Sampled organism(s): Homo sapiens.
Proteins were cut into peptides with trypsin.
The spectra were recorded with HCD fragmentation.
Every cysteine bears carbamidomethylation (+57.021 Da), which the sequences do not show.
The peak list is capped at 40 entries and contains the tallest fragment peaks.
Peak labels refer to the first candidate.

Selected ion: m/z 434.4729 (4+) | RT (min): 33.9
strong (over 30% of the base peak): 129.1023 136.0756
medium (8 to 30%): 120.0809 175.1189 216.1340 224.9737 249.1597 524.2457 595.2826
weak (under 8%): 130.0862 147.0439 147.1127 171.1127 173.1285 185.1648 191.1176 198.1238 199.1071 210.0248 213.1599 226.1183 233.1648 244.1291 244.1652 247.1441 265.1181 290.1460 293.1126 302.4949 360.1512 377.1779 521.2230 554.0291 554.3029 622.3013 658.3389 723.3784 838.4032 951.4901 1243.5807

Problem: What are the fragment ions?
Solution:
175.1189	y1 +R
290.1460	y2 +D
377.1779	y3 +S
524.2457	y4 +F
595.2826	y5 +A
723.3784	y6 +K
838.4032	y7 +D
951.4901	y8 +L
622.3013	y10++ +YE
360.1512	y3-NH3
249.1597	a2
198.1238	internal-SK-H2O
216.1340	internal-SK
244.1291	internal-DK
265.1181	internal-YE-CO
293.1126	internal-YE
521.2230	internal-YELD
120.0809	Imm-F
136.0756	Imm-Y

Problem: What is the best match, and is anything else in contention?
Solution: YISKYELDKAFSDR
Reliability: firm, 99%

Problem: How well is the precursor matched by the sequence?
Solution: We calculate m/z 434.4729, so the error is 0.0 ppm.

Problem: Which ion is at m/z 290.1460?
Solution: The peak at m/z 290.1460 comes from y2, that is, the last 2 residues (DR), charge 1+.

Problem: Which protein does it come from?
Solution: Complement C3 (C3, P01024), residues 1428 to 1441.